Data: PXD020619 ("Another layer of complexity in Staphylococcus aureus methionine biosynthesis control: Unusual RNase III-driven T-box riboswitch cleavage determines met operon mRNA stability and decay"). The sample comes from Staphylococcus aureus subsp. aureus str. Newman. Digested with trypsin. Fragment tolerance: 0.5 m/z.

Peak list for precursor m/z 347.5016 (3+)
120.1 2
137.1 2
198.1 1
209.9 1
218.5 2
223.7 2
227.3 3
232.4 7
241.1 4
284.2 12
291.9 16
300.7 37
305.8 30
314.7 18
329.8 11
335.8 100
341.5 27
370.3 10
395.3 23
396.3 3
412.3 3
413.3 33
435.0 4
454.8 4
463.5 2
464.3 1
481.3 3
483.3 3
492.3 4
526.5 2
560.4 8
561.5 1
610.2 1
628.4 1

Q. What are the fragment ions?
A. 284.2 y2 +EK[Label:13C(6)15N(2)]; 413.3 y3 +E; 560.4 y4 +F; 492.3 y8++; 481.3 b5; 241.1 b5++; 628.4 b6 +F; 314.7 b6++; 137.1 y1-H2O; 454.8 y7-H2O++; 483.3 y8-H2O++; 232.4 b5-H2O++; 305.8 b6-H2O++; 370.3 b7-H2O++; 395.3 y6++ or y3-H2O; 341.5 parent-H2O+++; 561.5 y4 isotope

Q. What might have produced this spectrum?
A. GGHQTFEEK[Label:13C(6)15N(2)]
Est. probability: 99%

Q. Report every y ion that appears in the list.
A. y2, y3, y4 and y8.

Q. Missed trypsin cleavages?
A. The peptide contains none.